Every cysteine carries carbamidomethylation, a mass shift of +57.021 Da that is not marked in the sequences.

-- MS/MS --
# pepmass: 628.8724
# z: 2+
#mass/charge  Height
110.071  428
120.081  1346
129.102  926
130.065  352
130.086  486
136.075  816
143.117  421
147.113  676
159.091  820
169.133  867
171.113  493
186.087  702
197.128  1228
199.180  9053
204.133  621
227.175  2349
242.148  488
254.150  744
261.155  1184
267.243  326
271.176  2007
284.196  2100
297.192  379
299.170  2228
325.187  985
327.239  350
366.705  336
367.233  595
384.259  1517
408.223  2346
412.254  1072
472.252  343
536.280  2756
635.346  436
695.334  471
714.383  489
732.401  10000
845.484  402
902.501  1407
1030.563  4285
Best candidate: IIGAGLPVGAFGGK
P(correct): 99%
Mods: none
Mass error: +1.1 ppm
Explained intensity: 89%
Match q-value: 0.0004
Neutral mass: 1255.730 Da
Peak identities:
mz,ion
147.113,y1
204.133,y2
261.155,y3
408.223,y4
536.280,y6
635.346,y7
732.401,y8
366.705,y8(2+)
845.484,y9
902.501,y10
1030.563,y12
227.175,b2
284.196,b3
412.254,b5
129.102,y1-18
130.086,y1-17
199.180,a2
384.259,a5
143.117,internal-IG-28
169.133,internal-PV-28
171.113,internal-IG
186.087,internal-GAG
197.128,internal-PV
242.148,internal-IGA
254.150,internal-PVG
299.170,internal-IGAG
325.187,internal-PVGA
367.233,internal-GLPV
472.252,internal-PVGAF
120.081,imm. F

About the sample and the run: Peptides were generated by digestion with trypsin. Acquired on Q Exactive. The software merged each recognised isotope cluster into one peak at charge 1.